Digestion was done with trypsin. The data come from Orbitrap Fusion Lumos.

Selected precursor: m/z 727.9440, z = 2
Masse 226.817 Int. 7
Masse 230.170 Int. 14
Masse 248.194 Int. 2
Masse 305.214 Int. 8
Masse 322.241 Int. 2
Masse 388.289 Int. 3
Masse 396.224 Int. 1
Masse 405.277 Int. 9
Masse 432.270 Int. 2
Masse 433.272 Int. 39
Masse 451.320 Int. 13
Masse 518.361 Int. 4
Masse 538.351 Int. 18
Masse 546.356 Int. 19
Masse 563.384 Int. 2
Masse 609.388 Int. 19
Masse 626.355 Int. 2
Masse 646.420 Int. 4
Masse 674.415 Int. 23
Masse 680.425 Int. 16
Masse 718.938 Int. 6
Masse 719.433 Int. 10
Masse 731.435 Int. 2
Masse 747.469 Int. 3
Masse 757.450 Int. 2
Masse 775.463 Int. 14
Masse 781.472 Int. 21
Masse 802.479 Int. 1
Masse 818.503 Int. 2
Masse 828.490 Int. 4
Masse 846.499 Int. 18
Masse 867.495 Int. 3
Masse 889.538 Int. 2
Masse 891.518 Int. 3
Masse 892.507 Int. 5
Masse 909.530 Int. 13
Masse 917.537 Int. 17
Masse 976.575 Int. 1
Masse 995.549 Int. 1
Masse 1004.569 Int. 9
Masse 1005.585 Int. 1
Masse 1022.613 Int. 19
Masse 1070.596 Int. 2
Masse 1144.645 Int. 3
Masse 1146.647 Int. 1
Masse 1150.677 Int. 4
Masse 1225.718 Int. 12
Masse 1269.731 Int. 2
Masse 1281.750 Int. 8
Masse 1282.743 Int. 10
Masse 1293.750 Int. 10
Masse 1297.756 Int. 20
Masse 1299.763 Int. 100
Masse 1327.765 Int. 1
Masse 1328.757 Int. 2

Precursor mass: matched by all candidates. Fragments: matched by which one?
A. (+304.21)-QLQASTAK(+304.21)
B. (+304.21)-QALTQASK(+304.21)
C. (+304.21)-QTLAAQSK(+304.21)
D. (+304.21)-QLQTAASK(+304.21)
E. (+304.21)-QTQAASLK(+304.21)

Result: D, (+304.21)-QLQTAASK(+304.21).

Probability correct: 99%
Assignments: 305.21 is intact tag; 405.28 is a1+; 433.27 is b1+; 451.32 is y1+; 518.36 is a2+; 538.35 is y2+; 546.36 is b2+; 609.39 is y3+; 646.42 is a3+; 674.42 is b3+; 680.43 is y4+; 718.94 is parent-H2O++; 719.43 is parent-NH3++; 747.47 is a4+; 757.45 is b4-H2O+; 775.46 is b4+; 781.47 is y5+; 818.50 is a5+; 828.49 is b5-H2O+; 846.50 is b5+; 889.54 is a6+; 891.52 is y6-H2O+; 892.51 is y6-NH3+; 909.53 is y6+; 917.54 is b6+; 976.58 is a7+; 1004.57 is b7+; 1005.59 is y7-NH3+; 1022.61 is y7+